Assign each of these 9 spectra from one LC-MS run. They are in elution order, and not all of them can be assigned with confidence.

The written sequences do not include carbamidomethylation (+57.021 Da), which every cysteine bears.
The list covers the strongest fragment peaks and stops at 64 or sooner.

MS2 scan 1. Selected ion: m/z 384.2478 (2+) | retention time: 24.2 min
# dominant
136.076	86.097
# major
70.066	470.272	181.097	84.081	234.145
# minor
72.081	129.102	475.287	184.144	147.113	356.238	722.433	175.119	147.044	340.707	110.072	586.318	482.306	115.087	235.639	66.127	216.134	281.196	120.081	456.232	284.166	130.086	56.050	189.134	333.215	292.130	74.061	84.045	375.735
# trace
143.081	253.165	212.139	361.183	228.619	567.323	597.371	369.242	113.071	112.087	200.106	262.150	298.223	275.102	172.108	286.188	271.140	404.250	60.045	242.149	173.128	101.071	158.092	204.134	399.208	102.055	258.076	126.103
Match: unidentified

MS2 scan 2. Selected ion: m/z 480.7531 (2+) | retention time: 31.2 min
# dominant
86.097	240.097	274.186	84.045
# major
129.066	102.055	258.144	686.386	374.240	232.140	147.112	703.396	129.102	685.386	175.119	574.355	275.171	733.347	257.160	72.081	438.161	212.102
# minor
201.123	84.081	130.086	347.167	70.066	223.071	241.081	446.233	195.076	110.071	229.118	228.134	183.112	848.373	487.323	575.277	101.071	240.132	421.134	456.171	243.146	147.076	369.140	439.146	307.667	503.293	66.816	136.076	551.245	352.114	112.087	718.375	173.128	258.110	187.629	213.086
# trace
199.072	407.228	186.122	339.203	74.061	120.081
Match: EQESLVQK 0.98
Annotated peaks:
72.08  immonium V
84.05  immonium E-H2O
84.08  immonium K-NH3
86.10  immonium L/I
101.07  immonium Q
102.06  a(1)
129.10  y(1)-H2O
130.09  y(1)-NH3
147.11  y(1)
173.13  int. SL-CO
183.11  int. SL-H2O
201.12  int. SL
228.13  int. VQ
240.10  b(2)-H2O
241.08  b(2)-NH3
257.16  y(2)-H2O
258.11  b(2)
258.14  y(2)-NH3
275.17  y(2)
369.14  b(3)-H2O
374.24  y(3)
407.23  y(7)-H2O(2+)
456.17  b(4)-H2O
487.32  y(4)
574.36  y(5)
685.39  y(6)-H2O
703.40  y(6)

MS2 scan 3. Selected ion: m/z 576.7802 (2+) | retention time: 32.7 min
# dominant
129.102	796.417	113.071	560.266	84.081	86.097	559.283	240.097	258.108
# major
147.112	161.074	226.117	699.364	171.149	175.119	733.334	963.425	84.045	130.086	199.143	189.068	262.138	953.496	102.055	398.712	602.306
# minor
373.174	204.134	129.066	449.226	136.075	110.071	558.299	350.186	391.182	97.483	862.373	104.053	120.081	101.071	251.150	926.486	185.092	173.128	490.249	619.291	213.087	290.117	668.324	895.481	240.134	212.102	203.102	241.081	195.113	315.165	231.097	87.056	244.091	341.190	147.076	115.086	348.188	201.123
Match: unknown
A peptide near this m/z would explain some peaks: GMTENEVEDK (2+, m/z 576.25): y(1) 147.11, b(2) 189.07, y(2) 262.14, b(3) 290.12, y(3) 391.18, y(4) 490.25, y(5) 619.29, y(6) 733.33, y(7) 862.37, y(8) 963.43

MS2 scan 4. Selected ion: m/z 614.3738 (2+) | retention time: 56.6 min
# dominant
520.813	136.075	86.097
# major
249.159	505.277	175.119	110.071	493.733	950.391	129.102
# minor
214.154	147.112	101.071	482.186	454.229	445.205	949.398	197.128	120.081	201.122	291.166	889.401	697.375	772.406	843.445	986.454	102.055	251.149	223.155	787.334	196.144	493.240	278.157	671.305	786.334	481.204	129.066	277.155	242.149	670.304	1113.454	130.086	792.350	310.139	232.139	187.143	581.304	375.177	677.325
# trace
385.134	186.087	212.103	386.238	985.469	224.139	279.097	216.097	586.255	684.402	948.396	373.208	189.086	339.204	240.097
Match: unassigned

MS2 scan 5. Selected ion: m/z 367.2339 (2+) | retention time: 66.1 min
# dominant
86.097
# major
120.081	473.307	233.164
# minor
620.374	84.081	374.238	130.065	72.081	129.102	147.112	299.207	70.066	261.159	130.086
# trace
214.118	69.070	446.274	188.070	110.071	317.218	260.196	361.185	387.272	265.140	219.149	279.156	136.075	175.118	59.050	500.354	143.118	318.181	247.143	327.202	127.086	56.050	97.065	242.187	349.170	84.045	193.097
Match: LFVGGIK 0.85
Annotated peaks:
72.08  immonium V
84.08  immonium K-NH3
86.10  immonium L/I
120.08  immonium F
129.10  y(1)-H2O
130.09  y(1)-NH3
147.11  y(1)
214.12  int. VGG
219.15  int. FV-CO
233.16  a(2)
242.19  y(2)-H2O
247.14  int. FV
260.20  y(2)
261.16  b(2)
299.21  y(3)-H2O
317.22  y(3)
327.20  int. VGGI
361.19  int. FVGG
374.24  y(4)
473.31  y(5)
620.37  y(6)

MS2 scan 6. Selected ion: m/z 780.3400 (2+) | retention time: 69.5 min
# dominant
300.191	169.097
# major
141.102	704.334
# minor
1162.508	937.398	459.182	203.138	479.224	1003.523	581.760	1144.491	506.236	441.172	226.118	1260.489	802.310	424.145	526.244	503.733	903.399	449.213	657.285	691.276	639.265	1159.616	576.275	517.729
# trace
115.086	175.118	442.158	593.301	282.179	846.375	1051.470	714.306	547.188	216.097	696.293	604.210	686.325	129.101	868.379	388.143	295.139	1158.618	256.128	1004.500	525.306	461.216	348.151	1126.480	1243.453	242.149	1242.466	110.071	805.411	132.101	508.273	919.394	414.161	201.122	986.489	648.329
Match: unidentified

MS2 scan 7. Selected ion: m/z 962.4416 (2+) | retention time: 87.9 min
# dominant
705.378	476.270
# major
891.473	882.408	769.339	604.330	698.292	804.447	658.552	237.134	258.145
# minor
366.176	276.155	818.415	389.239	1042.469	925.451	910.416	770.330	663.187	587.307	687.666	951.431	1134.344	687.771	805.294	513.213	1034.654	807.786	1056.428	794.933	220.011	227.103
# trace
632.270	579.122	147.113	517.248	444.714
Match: no confident match

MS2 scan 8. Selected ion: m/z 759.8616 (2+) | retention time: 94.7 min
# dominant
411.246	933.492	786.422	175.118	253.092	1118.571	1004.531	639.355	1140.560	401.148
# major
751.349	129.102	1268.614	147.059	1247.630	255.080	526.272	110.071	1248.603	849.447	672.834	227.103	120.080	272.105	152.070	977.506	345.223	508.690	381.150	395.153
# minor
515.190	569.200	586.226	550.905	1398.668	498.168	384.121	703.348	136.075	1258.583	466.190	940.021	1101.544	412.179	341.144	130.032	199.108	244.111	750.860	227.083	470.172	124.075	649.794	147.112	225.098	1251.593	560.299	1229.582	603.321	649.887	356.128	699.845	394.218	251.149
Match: unassigned

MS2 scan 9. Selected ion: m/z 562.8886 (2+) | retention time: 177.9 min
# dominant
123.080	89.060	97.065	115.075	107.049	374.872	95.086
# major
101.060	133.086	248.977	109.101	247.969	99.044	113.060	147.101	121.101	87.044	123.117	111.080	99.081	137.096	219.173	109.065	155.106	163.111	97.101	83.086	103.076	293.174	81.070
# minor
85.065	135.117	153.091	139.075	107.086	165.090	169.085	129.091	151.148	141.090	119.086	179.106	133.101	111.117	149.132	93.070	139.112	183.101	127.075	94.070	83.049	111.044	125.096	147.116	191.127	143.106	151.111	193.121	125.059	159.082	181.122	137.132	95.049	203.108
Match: none found

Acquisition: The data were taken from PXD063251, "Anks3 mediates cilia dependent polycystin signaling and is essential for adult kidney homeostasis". Biological source: Mus musculus. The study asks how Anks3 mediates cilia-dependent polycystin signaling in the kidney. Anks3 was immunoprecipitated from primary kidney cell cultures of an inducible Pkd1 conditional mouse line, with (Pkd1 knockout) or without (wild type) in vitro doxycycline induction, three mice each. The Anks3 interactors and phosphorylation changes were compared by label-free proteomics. Experimental condition: strain: Pkd1 flox/flox; Pax8rtTA; TetOCre; material: primary kidney cell culture; extract: anti-Anks3 immunoprecipitate, 75 kDa gel band. Digestion protease: trypsin. The mass spectrometer was Q Exactive Plus.